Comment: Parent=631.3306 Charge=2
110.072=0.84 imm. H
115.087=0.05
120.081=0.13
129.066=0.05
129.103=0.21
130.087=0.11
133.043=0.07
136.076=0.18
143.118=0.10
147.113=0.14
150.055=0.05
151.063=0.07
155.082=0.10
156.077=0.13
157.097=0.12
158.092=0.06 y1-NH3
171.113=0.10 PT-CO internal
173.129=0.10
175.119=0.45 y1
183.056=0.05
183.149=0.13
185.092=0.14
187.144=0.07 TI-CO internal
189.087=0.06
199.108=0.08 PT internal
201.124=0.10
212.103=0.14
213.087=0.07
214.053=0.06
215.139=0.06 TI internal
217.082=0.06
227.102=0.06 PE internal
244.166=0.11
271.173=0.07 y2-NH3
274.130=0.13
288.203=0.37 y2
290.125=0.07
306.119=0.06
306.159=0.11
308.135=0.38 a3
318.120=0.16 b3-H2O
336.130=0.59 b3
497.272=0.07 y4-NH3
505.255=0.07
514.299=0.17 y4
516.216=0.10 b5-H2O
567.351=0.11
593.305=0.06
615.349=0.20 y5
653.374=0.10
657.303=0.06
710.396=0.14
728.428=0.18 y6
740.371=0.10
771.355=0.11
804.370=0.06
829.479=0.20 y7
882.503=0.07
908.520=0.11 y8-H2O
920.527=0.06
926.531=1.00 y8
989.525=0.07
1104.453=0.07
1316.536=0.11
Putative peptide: (-17.03)-QSHPTITPEIR, 99%
PTMs: cyclisation to pyroglutamate on the N-terminus
Formula: C55H88N16O18
Error: +0.3 ppm
Explained intensity: 57%
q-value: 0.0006
Residues the ladder does not order: Q1-H3, P8-E9

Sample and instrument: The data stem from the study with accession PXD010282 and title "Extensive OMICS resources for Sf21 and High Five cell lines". The study's record names Spodoptera frugiperda and Trichoplusia ni. The sample: strain: Sf21; material: cells; extract: tryptic peptides, high pH reversed-phase prefractionated; method: MaxQuant Andromeda peak list, HCD FTMS. Digested with trypsin. Where isotope peaks gave a fragment's charge, it was converted to its singly charged m/z.